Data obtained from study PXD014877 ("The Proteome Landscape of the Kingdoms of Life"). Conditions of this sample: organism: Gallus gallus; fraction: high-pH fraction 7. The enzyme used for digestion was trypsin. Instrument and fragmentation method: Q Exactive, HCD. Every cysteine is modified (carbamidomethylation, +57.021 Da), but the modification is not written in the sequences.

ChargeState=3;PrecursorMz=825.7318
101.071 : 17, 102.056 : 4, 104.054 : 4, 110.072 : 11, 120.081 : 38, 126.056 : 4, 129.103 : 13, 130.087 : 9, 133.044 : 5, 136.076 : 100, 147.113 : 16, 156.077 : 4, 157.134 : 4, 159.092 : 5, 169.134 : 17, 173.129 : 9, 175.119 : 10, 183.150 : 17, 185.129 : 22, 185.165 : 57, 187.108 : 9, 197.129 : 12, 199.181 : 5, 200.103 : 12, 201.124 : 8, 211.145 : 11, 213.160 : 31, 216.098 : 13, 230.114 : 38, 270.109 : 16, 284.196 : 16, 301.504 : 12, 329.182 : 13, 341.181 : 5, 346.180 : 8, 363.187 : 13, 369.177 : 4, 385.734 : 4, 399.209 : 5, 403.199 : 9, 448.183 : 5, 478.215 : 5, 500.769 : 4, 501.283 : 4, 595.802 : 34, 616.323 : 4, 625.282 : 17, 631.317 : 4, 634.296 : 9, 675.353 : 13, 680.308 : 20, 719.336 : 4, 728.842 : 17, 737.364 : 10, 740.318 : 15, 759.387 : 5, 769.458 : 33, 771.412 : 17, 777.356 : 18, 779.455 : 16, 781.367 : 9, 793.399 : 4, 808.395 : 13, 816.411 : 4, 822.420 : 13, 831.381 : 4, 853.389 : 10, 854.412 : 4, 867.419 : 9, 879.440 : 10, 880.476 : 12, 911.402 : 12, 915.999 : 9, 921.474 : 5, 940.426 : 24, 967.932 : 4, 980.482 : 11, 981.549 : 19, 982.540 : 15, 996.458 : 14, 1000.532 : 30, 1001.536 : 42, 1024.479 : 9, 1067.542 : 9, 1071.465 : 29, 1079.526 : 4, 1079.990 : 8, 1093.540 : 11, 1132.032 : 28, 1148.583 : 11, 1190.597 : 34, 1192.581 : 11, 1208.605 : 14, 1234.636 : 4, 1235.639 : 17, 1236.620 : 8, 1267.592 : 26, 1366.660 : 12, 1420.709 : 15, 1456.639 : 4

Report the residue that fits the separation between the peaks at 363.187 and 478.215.
The step is 115.028; aspartate (D) has residue mass 115.027 and matches it.

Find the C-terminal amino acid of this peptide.
The residue is lysine (K).

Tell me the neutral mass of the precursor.
Using (m/z − 1.00728) × 3, the mass is 2474.174 Da.

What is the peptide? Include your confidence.
VLSQLICHQEPVMSLDFDSEK [99%]

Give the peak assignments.
- 101.071: imm Q
- 102.056: imm E
- 104.054: imm M
- 110.072: imm H
- 120.081: imm F
- 129.103: y1-H2O
- 130.087: y1-NH3
- 133.044: imm C(cam)
- 147.113: y1
- 185.165: a2
- 213.160: b2
- 329.182: internal-LSQ
- 363.187: y3
- 478.215: y4
- 595.802: b10-H2O++
- 625.282: y5
- 634.296: y11++
- 740.318: y6
- 759.387: b13-H2O++
- 831.381: y14++
- 853.389: y7
- 911.402: y15++
- 940.426: y8
- 967.932: y16++
- 1024.479: y17++
- 1071.465: y9
- 1079.990: y18-NH3++
- 1132.032: y19++
- 1190.597: b10-H2O
- 1208.605: b10
- 1267.592: y11

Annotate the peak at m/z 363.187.
Identity of m/z 363.187: y3 - the last 3 residues (SEK), charge 1+.